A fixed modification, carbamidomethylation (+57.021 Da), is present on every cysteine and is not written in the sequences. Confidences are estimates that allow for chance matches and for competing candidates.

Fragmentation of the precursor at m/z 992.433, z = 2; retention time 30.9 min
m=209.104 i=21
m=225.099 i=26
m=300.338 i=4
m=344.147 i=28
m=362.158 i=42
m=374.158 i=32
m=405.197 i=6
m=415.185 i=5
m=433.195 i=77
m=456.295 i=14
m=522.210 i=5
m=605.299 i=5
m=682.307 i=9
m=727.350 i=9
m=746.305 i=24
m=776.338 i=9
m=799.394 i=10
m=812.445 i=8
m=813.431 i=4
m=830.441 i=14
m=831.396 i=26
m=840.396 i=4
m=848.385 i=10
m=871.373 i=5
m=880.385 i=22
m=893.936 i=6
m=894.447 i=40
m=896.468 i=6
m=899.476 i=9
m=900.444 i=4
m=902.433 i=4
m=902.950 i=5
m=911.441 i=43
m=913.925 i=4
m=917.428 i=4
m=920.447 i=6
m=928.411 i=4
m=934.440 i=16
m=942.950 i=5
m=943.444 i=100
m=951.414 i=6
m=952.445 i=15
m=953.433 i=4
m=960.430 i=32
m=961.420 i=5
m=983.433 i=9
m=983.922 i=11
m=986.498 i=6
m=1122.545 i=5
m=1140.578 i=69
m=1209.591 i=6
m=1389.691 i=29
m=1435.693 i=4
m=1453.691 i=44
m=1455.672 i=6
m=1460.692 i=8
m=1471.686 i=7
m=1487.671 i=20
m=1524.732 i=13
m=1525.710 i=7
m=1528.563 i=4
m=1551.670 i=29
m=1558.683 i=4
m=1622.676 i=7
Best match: SHHAPM[Oxidation]S[Phospho]PGSSGGGGQPLAR (90%)
PTMs: oxidation on M6 and phosphorylation on S7 | Intensity explained: 67% | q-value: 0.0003 | Source protein: AT-rich interactive domain-containing protein 1A (ARID1A, O14497) | Protein's organism: Homo sapiens | Precursor neutral mass: 1982.851 Da
Labelled peaks: 456.295 y4, 812.445 y9, 899.476 y10, 986.498 y11, 1140.578 y13, 1551.670 y16, 776.338 y16++, 880.385 y18++, 225.099 b2, 362.158 b3, 433.195 b4, 1528.563 b16, 1209.591 y14-H3PO4, 605.299 y14-H3PO4++, 1453.691 y16-H3PO4, 1487.671 y16-CH4SO, 727.350 y16-H3PO4++, 1524.732 y17-H3PO4, 831.396 y18-H3PO4++, 848.385 y18-CH4SO++, 871.373 y18-H2O++, 344.147 b3-H2O, 415.185 b4-H2O, 746.305 b7-H3PO4, 405.197 a4, 943.444 prec-H3PO4++, 960.430 prec-CH4SO++, 983.433 prec-H2O++, 983.922 prec-NH3++, 209.104 internal-HA

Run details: Sample species: Homo sapiens. Enzymatic digestion was performed using trypsin. Which instrument and fragmentation? Q Exactive HF-X and HCD.